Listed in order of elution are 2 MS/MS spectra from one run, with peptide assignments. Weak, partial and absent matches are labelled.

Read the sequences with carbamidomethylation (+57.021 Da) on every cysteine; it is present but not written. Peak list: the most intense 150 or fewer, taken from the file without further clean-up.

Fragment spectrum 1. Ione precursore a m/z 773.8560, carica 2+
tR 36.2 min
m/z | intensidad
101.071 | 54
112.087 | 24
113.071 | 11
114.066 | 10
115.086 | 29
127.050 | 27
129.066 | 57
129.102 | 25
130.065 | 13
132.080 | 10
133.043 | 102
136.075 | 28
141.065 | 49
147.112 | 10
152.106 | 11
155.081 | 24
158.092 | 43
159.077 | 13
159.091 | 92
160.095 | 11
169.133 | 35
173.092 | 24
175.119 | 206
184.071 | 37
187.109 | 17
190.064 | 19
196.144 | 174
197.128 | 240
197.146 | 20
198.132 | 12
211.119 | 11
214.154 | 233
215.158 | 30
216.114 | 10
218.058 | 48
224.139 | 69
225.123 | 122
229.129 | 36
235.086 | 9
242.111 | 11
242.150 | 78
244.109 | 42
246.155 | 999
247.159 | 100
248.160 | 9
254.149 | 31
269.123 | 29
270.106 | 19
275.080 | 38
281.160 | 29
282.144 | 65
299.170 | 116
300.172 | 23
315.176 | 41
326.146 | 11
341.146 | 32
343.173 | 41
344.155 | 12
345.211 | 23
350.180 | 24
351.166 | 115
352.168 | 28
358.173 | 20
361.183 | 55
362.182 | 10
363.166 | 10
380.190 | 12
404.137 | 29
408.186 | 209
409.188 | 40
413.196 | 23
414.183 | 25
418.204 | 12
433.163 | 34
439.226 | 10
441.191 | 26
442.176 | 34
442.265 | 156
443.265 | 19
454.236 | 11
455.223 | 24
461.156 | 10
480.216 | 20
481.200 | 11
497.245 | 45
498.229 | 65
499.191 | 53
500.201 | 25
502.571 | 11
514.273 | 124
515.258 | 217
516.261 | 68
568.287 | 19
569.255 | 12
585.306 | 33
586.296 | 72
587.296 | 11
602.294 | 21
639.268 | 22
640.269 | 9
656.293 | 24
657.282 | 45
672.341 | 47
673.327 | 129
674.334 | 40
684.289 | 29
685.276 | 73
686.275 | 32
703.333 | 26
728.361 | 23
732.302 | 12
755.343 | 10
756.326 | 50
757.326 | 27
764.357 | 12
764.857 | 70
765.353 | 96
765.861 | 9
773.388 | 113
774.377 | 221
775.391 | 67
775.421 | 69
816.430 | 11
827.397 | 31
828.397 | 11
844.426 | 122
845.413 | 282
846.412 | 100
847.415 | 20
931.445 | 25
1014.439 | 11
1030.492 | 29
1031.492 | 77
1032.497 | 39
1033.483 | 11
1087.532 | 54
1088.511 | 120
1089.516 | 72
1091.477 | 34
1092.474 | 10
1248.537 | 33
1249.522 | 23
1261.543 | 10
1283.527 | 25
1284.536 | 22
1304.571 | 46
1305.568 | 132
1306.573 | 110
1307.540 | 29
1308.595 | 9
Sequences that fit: none found

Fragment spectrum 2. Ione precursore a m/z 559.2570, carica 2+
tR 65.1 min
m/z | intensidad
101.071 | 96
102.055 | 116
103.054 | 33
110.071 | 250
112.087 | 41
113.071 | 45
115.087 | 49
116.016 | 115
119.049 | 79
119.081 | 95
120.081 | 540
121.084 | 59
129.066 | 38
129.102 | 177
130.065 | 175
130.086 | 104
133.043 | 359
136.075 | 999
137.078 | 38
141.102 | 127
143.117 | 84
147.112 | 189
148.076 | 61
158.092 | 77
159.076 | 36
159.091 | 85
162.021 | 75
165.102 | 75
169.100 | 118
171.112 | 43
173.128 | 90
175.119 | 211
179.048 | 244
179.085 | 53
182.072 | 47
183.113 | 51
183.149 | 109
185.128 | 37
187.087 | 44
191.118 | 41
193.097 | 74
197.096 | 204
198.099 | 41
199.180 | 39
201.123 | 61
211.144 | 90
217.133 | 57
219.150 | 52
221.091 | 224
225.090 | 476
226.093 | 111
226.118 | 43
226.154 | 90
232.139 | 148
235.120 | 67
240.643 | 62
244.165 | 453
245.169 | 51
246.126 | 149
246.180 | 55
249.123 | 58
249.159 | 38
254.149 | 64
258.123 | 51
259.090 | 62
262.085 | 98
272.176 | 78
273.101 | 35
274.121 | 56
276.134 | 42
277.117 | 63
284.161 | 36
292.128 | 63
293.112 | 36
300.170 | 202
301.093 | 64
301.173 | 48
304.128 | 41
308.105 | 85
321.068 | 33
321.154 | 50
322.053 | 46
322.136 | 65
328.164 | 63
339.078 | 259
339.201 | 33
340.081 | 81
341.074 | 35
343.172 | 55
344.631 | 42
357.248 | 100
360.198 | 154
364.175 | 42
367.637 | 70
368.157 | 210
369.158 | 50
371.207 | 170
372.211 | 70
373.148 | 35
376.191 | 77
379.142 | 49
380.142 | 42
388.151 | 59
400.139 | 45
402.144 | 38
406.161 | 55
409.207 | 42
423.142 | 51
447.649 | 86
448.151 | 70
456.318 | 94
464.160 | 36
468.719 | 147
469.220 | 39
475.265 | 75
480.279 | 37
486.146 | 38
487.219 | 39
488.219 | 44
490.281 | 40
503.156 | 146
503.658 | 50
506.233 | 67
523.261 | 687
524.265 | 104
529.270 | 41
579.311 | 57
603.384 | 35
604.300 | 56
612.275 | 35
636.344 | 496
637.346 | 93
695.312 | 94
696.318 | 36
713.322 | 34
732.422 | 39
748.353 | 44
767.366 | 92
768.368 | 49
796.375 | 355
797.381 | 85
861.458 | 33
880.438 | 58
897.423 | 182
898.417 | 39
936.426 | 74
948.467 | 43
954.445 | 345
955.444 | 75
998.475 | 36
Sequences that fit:
#1 YGTCIYQGR (confidence 0.99)
Ions assigned: imm. Q = 101.07; imm. R-NH3 = 112.09; imm. C(cam) = 133.04; imm. Y = 136.08; imm. Y iso1 = 137.08; y1-NH3 = 158.09; y1 = 175.12; a2 = 193.10; b2 = 221.09; y2 = 232.14; b3-H2O = 304.13; b3 = 322.14; y3-NH3 = 343.17; y3 = 360.20; b4-H2O = 464.16; y8-H2O++ = 468.72; y8-H2O++ iso1 = 469.22; y4-NH3 = 506.23; y4 = 523.26; y4 iso1 = 524.27; y5 = 636.34; y5 iso1 = 637.35; y6 = 796.38; y6 iso1 = 797.38; y7 = 897.42; y8-H2O = 936.43; y8 = 954.45; y8 iso1 = 955.44

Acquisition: Organisms in this study: Mycobacterium tuberculosis and Homo sapiens. The digesting enzyme was trypsin. Instrument: Q Exactive, HCD.